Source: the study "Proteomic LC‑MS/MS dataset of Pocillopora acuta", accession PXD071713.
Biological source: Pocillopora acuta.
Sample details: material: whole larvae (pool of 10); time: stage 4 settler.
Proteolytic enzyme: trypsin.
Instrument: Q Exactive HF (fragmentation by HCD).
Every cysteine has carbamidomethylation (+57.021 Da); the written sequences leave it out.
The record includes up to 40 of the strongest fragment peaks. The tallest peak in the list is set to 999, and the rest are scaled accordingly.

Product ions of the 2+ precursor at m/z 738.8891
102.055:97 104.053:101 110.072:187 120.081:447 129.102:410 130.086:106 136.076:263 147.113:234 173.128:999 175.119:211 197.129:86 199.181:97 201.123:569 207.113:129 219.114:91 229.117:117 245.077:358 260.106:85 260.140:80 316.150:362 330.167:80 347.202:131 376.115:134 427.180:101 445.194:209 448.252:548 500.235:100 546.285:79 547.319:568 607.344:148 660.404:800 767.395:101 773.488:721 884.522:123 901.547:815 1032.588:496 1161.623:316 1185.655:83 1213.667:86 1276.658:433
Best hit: SLDEMQLLVTTAR (high)
Formula: C62H109N17O22S | Theoretical neutral mass: 1475.7654 Da | Explained intensity: 75% | Bonds covered: 10 of 12 | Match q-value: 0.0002 | Residues the ladder does not order: S1-L2, T11-A12
Fragment ions:
102.055 97 imm(E)
104.053 101 imm(M)
110.072 187 none
120.081 447 none
129.102 410 none
130.086 106 none
136.076 263 none
147.113 234 none
173.128 999 a2+
175.119 211 y1+
197.129 86 none
199.181 97 none
201.123 569 b2+
207.113 129 none
219.114 91 none
229.117 117 internal-LD
245.077 358 internal-DE
260.106 85 internal-MQ
260.140 80 none
316.150 362 b3+
330.167 80 none
347.202 131 y3+
376.115 134 internal-DEM
427.180 101 b4-H2O+
445.194 209 b4+
448.252 548 y4+
500.235 100 none
546.285 79 none
547.319 568 y5+
607.344 148 none
660.404 800 y6+
767.395 101 none
773.488 721 y7+
884.522 123 y8-NH3+
901.547 815 y8+
1032.588 496 y9+
1161.623 316 y10+
1185.655 83 none
1213.667 86 none
1276.658 433 y11+